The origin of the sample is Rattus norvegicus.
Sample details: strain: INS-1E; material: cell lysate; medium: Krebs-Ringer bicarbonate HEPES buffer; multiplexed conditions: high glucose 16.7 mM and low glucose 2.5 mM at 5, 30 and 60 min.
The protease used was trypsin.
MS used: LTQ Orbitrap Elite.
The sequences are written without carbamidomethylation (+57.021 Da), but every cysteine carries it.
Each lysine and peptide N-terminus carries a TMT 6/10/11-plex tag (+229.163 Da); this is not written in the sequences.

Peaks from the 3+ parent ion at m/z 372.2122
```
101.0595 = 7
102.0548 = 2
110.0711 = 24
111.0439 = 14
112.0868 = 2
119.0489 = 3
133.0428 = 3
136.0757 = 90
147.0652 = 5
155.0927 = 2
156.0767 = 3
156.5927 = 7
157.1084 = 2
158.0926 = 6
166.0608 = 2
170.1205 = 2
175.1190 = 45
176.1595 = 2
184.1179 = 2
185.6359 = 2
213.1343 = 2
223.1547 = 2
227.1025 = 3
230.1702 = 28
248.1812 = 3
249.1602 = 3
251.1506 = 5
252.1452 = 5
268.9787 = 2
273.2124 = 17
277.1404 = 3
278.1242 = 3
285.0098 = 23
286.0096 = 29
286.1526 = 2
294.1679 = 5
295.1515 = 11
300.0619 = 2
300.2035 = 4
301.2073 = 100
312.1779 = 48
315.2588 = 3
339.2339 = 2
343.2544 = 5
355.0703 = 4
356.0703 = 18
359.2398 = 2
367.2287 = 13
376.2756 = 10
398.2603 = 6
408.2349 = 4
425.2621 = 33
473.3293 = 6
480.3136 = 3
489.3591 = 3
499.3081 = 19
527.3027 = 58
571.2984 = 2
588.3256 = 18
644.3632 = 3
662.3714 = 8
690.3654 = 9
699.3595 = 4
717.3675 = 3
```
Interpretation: APEYLHR (prob. 99%)
Formula: C48[13C]4H80N13[15N]O13
Explained intensity: 74%
Cleavages seen: 6 of 6
Source protein: G3BP stress granule assembly factor 2 (G3bp2, A0ABK0L449)
Location: 43-49
Precursor neutral mass: 1113.615 Da
Order not shown by the fragments: none
Fragment matches: 102.0548: imm. E | 110.0711: imm. H | 112.0868: imm. R-NH3 | 136.0757: imm. Y | 156.5927: y2^2 | 157.1084: y1-H2O | 158.0926: y1-NH3 | 175.1190: y1 | 213.1343: y3^2 | 223.1547: int. LH-CO | 227.1025: int. PE | 230.1702: cleaved tag | 251.1506: int. LH | 273.2124: a1 | 286.1526: y4-NH3^2 | 294.1679: y2-H2O | 295.1515: y2-NH3 | 301.2073: b1 | 312.1779: y2 | 398.2603: b2 | 408.2349: y3-NH3 | 425.2621: y3 | 499.3081: a3 | 527.3027: b3 | 571.2984: y4-NH3 | 588.3256: y4 | 662.3714: a4 | 690.3654: b4 | 699.3595: y5-H2O | 717.3675: y5